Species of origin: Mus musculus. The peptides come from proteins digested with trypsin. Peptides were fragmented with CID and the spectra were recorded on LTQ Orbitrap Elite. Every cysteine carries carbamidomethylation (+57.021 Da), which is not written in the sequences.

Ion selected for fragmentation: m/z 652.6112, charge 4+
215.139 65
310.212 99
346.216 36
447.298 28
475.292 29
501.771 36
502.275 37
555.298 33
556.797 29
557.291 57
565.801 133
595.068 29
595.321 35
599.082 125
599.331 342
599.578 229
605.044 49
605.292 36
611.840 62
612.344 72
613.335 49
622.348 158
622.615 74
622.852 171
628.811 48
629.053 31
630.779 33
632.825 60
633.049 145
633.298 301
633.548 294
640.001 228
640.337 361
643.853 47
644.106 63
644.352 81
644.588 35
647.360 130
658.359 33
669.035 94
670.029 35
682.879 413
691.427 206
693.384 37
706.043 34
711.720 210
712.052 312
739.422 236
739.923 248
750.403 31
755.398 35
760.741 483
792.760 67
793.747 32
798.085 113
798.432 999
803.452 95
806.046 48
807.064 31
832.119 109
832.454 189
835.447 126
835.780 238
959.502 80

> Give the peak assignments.
555.298 y9²⁺, 611.840 y10²⁺, 647.360 y11²⁺, 682.879 y12²⁺, 739.422 y13²⁺, 803.452 y14²⁺, 669.035 y17³⁺, 711.720 y18³⁺, 760.741 y19³⁺, 798.432 y20³⁺, 599.082 y20⁴⁺, 832.119 y21³⁺, 215.139 b2, 475.292 b4, 501.771 b8²⁺, 565.801 b9²⁺, 622.348 b10²⁺, 693.384 b12²⁺, 712.052 b18³⁺, 310.212 b3-H2O, 556.797 b9-H2O²⁺, 557.291 b9-NH3²⁺, 613.335 b10-H2O²⁺, 447.298 a4, 502.275 b8²⁺ isotope, 599.331 y20⁴⁺ isotope, 599.578 y20⁴⁺ 2nd isotope, 612.344 y10²⁺ isotope, 622.852 b10²⁺ isotope, 739.923 y13²⁺ isotope, 832.454 y21³⁺ isotope

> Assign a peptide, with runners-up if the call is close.
LTLFQRDQQLAALQQEHLDVIK
Probability correct: 99%